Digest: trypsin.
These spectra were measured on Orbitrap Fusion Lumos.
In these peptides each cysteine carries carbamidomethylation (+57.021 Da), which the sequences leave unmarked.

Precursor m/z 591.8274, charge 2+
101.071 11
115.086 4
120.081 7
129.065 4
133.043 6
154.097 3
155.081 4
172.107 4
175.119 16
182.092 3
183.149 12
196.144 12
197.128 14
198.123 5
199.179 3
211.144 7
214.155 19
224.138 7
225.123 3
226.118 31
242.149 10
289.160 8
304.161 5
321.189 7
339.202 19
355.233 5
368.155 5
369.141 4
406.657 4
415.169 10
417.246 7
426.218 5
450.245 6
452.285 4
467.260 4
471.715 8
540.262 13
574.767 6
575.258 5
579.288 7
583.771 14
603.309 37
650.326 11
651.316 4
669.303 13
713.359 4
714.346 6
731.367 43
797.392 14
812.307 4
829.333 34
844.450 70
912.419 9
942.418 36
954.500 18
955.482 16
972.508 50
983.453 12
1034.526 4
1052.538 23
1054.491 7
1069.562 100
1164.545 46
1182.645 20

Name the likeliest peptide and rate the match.
LPQLQGEIER
P(correct): 99%
Next best: none in contention

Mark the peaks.
| m/z | ion |
|---|---|
| 101.071 | immonium Q |
| 175.119 | y1 |
| 183.149 | a2 |
| 198.123 | internal PQ-CO |
| 211.144 | b2 |
| 214.155 | internal QL-CO |
| 226.118 | internal PQ |
| 242.149 | internal QL |
| 304.161 | y2 |
| 321.189 | b3-H2O |
| 339.202 | b3 |
| 417.246 | y3 |
| 452.285 | b4 |
| 467.260 | internal PQLQ |
| 603.309 | y5 |
| 713.359 | y6-H2O |
| 714.346 | y6-NH3 |
| 731.367 | y6 |
| 844.450 | y7 |
| 954.500 | y8-H2O |
| 955.482 | y8-NH3 |
| 972.508 | y8 |
| 1052.538 | y9-NH3 |
| 1069.562 | y9 |
| 1182.645 | prec |
Looks chimeric with: QAADFAEQFR (2+, m/z 591.78): y3 450.245, y4 579.288, y5 650.326, y6 797.392, y7 912.419, y8 983.453, y9 1054.491